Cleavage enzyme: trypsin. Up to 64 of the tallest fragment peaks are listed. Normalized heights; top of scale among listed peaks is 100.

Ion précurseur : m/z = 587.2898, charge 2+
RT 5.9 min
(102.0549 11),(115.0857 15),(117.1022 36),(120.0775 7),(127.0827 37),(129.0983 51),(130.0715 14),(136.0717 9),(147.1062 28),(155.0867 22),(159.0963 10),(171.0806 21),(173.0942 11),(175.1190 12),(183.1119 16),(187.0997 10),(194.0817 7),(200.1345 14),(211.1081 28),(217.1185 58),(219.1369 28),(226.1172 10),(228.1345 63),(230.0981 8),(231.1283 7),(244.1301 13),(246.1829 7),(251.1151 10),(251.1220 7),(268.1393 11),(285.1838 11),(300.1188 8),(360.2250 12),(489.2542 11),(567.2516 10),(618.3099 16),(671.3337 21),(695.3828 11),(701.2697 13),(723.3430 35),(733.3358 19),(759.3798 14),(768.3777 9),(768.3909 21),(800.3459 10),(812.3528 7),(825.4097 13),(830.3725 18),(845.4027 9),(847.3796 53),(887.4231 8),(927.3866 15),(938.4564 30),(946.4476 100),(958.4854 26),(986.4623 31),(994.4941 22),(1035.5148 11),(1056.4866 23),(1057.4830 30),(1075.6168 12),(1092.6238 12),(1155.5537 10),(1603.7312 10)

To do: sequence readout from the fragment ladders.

Since the precursor at m/z 587.2898 has charge 2+, its neutral mass is 1172.565 Da.

y-ion series, C-terminus onward, starting at 19.018 (water plus a proton):
y2 246.1829: +227.1651 = a gap that could be K + V
y3 360.2250: +114.0421 = N
y5 618.3099: +258.0849 = a mass that would fit E + E
y6 733.3358: +115.0259 = D
y7 847.3796: +114.0438 = N
y8 946.4476: +99.0680 = V
Last y ion to MH+: 227.12 = a gap that could be A + R, or L/I + N, or Q + V

Result: {227.12}VND{258.0849}N{227.1651}, incomplete where a mass is shown.

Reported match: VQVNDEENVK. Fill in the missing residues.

The gap of 227.12 is VQ, calculated 227.127.
The gap of 258.0849 is EE, calculated 258.085.
The gap of 227.1651 is VK, calculated 227.163.
Whole peptide: calculated 1172.567 Da, measured 1172.565.

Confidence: confident
Ion assignments: 946.4476 [y8]; 228.1345 [b2]; 847.3796 [y7]; 1057.4830 [y9-NH3]; 211.1081 [b2-NH3]; 733.3358 [y6]; 618.3099 [y5]; 360.2250 [y3]; 102.0549 [Imm-E]; 246.1829 [y2]